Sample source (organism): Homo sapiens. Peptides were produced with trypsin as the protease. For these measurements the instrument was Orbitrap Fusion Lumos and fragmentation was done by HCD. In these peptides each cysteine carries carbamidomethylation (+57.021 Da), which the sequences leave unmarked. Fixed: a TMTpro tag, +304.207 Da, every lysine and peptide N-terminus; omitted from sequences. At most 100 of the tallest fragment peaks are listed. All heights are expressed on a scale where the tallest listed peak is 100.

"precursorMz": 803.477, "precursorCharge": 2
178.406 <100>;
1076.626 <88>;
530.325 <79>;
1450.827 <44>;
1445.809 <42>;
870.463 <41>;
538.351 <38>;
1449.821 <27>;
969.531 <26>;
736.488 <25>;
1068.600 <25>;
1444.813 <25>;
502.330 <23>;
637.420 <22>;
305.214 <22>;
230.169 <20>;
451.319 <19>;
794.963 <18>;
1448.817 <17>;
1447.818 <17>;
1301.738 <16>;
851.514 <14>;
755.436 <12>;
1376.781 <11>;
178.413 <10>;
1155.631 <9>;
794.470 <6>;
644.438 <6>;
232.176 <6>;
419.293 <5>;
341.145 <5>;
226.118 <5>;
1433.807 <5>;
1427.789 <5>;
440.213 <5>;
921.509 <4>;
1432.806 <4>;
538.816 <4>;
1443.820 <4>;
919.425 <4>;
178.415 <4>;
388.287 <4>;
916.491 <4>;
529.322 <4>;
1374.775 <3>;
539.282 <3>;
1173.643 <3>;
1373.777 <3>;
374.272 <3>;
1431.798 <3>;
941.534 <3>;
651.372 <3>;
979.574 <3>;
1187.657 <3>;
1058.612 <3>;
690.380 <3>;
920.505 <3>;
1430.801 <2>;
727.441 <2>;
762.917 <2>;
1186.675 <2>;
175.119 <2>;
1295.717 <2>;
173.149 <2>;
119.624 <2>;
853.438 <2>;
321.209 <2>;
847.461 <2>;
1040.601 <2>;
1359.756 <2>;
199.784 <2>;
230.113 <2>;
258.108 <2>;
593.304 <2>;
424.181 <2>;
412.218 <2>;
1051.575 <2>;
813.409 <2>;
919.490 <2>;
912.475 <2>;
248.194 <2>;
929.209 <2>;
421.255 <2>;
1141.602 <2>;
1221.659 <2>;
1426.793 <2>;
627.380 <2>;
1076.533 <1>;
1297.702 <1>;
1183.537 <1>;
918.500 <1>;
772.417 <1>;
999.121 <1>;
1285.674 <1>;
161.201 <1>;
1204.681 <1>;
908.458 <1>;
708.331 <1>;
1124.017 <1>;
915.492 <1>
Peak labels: 451.319 y1; 538.351 y2; 637.420 y3; 736.488 y4; 851.514 y5; 979.574 y6; 1076.626 y7; 538.816 y7++; 1204.681 y8; 530.325 b2; 627.380 b3; 755.436 b4; 870.463 b5; 969.531 b6; 1068.600 b7; 1155.631 b8; 1058.612 y7-H2O; 1186.675 y8-H2O; 1187.657 y8-NH3; 853.438 b5-NH3; 1051.575 b7-NH3; 374.272 a1; 502.330 a2; 727.441 a4; 941.534 a6; 1040.601 a7; 794.470 p-H2O++; 794.963 p-NH3++; 226.118 int(QP); 341.145 int(PQD); 440.213 int(PQDV); 539.282 int(PQDVV); 305.214 cleaved tag
Best candidate: PQPQDVVSK [0.99]
PTMs: only the fixed ones; Elemental formula: C59[13C]14H122N14[15N]4O21; Calculated mass: 1604.9383 Da; Matched intensity: 52%; Bond coverage: 8 of 8